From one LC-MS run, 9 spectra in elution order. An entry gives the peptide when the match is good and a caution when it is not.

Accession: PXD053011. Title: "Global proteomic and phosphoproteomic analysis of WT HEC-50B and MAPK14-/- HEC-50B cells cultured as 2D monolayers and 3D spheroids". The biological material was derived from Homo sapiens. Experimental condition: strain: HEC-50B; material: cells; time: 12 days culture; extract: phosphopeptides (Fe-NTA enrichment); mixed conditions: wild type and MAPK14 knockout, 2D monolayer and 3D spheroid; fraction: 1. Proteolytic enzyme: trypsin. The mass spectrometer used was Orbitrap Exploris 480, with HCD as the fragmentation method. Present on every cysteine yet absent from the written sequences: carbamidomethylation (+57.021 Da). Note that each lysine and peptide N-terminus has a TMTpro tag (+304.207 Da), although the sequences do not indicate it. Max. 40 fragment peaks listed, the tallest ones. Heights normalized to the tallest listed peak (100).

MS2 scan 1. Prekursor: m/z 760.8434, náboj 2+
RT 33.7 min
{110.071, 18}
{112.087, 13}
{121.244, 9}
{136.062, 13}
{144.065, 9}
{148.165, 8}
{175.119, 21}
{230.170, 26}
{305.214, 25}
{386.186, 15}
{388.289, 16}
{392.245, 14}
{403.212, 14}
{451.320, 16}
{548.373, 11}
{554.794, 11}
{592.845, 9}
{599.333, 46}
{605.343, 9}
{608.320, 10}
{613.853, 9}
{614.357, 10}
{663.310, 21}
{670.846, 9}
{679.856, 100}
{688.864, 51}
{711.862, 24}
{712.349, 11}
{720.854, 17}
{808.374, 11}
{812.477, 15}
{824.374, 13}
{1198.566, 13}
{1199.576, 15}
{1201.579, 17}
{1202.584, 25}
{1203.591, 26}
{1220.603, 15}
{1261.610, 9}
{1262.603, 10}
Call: SSEM[+15.9949]S[+79.9663]PVPMR
Conf.: near certain
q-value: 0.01; Source protein: Rap guanine nucleotide exchange factor 6 (RAPGEF6, Q8TEU7)
Annotation:
112.087	immonium R-NH3
175.119	y1
305.214	cleaved tag
386.186	y3-NH3
392.245	b1
403.212	y3
599.333	y5
608.320	b3
711.862	parent-H3PO4 2+
824.374	b5-H3PO4

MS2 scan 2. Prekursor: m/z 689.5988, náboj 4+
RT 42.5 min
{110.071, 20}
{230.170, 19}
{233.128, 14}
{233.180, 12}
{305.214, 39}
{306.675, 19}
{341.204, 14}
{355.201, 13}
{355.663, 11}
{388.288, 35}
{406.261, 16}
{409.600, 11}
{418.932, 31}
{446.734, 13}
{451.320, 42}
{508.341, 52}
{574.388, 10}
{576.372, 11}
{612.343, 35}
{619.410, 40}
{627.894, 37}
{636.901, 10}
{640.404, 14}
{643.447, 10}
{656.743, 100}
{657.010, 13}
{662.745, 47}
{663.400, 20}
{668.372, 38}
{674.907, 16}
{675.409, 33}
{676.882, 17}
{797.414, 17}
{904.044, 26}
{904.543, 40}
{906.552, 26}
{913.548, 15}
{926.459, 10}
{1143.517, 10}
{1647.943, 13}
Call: THS[+79.9663]PLKPYGCEECGK
Conf.: near certain
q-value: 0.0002; Source protein: Zinc finger and BTB domain-containing protein 17 (ZBTB17, Q13105)
Annotation:
110.071	immonium H
305.214	cleaved tag
306.675	b3-H3PO4 2+
355.201	b4-H3PO4 2+
355.663	b3 2+
406.261	b1
451.320	y1
508.341	y2
612.343	b3-H3PO4
627.894	b6-H3PO4 2+
643.447	int. PLK
668.372	y3
676.882	b6 2+
797.414	y4
926.459	y5
1143.517	y7

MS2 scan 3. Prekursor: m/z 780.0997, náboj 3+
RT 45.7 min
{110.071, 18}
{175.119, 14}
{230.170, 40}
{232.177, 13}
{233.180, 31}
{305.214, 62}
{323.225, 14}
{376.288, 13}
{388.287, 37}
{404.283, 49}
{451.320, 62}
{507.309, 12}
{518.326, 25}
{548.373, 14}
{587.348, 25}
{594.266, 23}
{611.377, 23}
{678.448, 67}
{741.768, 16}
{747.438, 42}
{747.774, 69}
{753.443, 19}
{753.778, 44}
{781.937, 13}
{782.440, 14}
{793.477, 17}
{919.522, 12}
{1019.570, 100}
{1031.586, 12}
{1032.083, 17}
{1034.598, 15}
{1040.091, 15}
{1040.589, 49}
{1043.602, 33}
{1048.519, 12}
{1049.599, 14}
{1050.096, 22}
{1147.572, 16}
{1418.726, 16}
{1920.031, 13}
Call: VNS[+79.9663]TTKPEDGGLK
Conf.: likely
Close rivals: VNST[+79.9663]TKPEDGGLK [long shot]; VNSTT[+79.9663]KPEDGGLK [long shot]
Source protein: DDB1- and CUL4-associated factor 1 (DCAF1, Q9Y4B6)
Annotation, taking the likeliest candidate:
305.214	cleaved tag
376.288	a1
404.283	b1
451.320	y1
518.326	b2
587.348	b3-H3PO4
611.377	b6-H3PO4 2+
678.448	y4
747.438	parent-H3PO4 3+
747.774	parent-H3PO4 3+ isotope
781.937	b9-H3PO4 2+
782.440	b9-H3PO4 2+ isotope
793.477	y5
1019.570	y7

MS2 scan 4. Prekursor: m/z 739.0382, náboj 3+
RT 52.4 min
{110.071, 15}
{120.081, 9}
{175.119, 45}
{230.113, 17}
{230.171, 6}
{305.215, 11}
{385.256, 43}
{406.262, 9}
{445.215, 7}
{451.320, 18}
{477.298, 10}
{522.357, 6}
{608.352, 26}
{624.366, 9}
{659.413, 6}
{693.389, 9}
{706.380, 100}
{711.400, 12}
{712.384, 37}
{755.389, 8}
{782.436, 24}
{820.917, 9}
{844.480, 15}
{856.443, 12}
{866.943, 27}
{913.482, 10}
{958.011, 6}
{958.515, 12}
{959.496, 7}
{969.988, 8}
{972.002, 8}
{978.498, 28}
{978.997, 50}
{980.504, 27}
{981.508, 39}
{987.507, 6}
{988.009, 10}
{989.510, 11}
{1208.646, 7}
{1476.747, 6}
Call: TAFSAMTQNPRPGS[+79.9663]PLR
Conf.: near certain
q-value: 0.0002; Source protein: DNA polymerase zeta catalytic subunit (REV3L, O60673)
Annotation:
120.081	immonium F
175.119	y1
230.113	int. TQ
305.215	cleaved tag
385.256	y3
406.262	b1
477.298	b2
608.352	y6-H3PO4
624.366	b3
693.389	b4-H2O
706.380	parent-H3PO4 3+
711.400	b4
755.389	b11 2+
782.436	b5
820.917	y15-H3PO4 2+
856.443	y16-H3PO4 2+
866.943	b14-H3PO4 2+
913.482	b6
972.002	b16-H3PO4 2+

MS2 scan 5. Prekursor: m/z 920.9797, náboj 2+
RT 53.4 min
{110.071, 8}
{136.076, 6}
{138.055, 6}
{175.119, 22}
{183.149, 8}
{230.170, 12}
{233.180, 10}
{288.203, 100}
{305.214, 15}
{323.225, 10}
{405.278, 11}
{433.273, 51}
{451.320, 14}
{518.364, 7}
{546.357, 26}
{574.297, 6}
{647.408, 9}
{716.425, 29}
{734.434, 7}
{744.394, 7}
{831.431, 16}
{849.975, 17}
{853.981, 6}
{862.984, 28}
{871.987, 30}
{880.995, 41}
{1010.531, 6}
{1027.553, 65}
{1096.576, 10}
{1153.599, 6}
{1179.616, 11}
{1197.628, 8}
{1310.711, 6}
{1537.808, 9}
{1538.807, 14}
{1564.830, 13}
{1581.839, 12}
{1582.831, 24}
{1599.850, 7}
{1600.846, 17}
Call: QITS[+79.9663]PVSGINGDIR
Conf.: near certain
Source protein: Hepatocyte nuclear factor 4-alpha (HNF4A, P41235)
Annotation:
175.119	y1
288.203	y2
305.214	cleaved tag
405.278	a1
433.273	b1
518.364	a2
546.357	b2
574.297	y5
647.408	b3
716.425	b4-H3PO4
744.394	y7
831.431	y8
871.987	parent-H3PO4 2+
1010.531	b6
1027.553	y10
1096.576	y11-H3PO4
1197.628	y12-H3PO4
1310.711	y13-H3PO4

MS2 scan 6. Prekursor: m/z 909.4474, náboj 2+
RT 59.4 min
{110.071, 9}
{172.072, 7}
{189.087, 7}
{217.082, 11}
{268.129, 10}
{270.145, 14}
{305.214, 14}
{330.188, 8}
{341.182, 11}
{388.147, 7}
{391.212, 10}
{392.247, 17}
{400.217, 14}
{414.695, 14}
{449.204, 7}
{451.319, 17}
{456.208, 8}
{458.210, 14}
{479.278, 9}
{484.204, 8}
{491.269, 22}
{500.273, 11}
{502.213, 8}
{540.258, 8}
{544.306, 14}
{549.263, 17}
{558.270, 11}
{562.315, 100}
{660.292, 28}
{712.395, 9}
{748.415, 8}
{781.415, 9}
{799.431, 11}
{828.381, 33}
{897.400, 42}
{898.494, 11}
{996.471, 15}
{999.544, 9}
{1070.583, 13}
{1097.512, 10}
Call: SST[+79.9663]PASVTAIDTNGL
Conf.: very likely
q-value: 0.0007; Source protein: Protein CBFA2T2 (CBFA2T2, O43439)
Annotation:
172.072	int. NG
189.087	int. DT-CO
217.082	int. DT
305.214	cleaved tag
388.147	int. DTNG
392.247	b1
479.278	b2
502.213	y5-NH3
562.315	b3-H3PO4
660.292	b3
828.381	b5
897.400	b6-H2O
996.471	b7-H2O
1097.512	b8-H2O

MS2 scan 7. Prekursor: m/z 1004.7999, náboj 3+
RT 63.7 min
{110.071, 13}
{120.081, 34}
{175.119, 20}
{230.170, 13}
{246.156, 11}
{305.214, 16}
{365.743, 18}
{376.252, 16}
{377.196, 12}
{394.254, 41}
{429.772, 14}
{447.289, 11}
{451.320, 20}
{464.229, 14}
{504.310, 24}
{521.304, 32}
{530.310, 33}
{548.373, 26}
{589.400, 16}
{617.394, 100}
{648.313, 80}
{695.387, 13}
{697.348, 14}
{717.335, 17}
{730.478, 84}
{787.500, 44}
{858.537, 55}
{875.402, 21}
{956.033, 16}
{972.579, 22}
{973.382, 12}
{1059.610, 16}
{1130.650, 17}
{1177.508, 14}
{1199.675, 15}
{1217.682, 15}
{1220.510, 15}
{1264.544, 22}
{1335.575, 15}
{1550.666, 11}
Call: AAGLLGANSASFSQASGNMGTS[+79.9663]PSSMAR
Conf.: near certain
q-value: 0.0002; Source protein: Decreased expression in renal and prostate cancer protein (DERPC, P0CG12)
Annotation:
120.081	immonium F
175.119	y1
246.156	y2
305.214	cleaved tag
376.252	b1
377.196	y3
447.289	b2
464.229	y4
504.310	b3
589.400	a4
617.394	b4
648.313	y6
717.335	y7-H3PO4
730.478	b5
787.500	b6
858.537	b7
875.402	y9-H3PO4
972.579	b8
973.382	y9
1059.610	b9
1130.650	b10
1177.508	y12-H3PO4
1199.675	b11-H2O
1217.682	b11
1264.544	y13-H3PO4
1335.575	y14-H3PO4
1550.666	y16-H3PO4

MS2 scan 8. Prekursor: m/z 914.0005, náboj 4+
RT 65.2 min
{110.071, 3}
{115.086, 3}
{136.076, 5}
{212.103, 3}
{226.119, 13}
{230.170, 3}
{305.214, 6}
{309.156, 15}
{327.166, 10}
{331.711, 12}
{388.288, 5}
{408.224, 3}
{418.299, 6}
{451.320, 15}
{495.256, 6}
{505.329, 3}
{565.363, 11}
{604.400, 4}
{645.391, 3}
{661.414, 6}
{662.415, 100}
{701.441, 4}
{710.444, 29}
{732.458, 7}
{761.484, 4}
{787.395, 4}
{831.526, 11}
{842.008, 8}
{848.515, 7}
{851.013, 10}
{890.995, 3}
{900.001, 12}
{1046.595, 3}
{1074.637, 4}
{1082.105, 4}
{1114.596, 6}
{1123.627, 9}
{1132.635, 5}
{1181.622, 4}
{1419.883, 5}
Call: LSVGAVS[+79.9663]SKPTT[+79.9663]PTIATPQTVSVPNK
Conf.: long shot
Close rivals: LSVGAVSS[+79.9663]KPTT[+79.9663]PTIATPQTVSVPNK [long shot]; LSVGAVS[+79.9663]SKPT[+79.9663]TPTIATPQTVSVPNK [long shot]; LSVGAVSS[+79.9663]KPT[+79.9663]TPTIATPQTVSVPNK [long shot]
Source protein: Transcription initiation factor TFIID subunit 9B (TAF9B, Q9HBM6)
Annotation, taking the likeliest candidate:
212.103	int. PN
226.119	int. PQ
305.214	cleaved tag
309.156	int. TPQ-H2O
327.166	int. TPQ
331.711	y3 2+
418.299	b1
451.320	y1
505.329	b2
565.363	y2
604.400	b3
645.391	y3-NH3
661.414	b4
662.415	y3
710.444	b9-H3PO4 2+
732.458	b5
761.484	y4
831.526	b6
848.515	y5
900.001	b12-H3PO4 2+
1181.622	b17-H2O 2+
1419.883	b9-H3PO4

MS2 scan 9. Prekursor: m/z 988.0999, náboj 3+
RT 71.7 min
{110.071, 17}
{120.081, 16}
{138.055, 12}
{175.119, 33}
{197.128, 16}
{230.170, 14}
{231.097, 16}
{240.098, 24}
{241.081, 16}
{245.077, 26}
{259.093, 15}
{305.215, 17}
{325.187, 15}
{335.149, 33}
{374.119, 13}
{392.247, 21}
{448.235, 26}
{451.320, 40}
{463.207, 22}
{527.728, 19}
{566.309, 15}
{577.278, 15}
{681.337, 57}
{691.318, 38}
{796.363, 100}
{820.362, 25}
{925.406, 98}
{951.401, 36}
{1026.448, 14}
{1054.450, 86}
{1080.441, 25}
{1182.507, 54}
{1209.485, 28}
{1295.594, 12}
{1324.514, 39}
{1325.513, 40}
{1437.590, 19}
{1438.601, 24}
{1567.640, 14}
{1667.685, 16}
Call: SSSDDEEQLTELDEEMENEICR
Conf.: near certain
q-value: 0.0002; Source protein: Protein SAAL1 (SAAL1, Q96ER3)
Annotation:
175.119	y1
231.097	int. TE
241.081	int. EE-H2O
245.077	int. DE
259.093	int. EE
305.215	cleaved tag
335.149	y2
374.119	int. DEE
392.247	b1
448.235	y3
566.309	b3
577.278	y4
681.337	b4
691.318	y5
796.363	b5
820.362	y6
925.406	b6
951.401	y7
1026.448	a7
1054.450	b7
1080.441	y8
1182.507	b8
1209.485	y9
1295.594	b9
1324.514	y10
1325.513	y10 isotope
1437.590	y11
1438.601	y11 isotope
1667.685	y13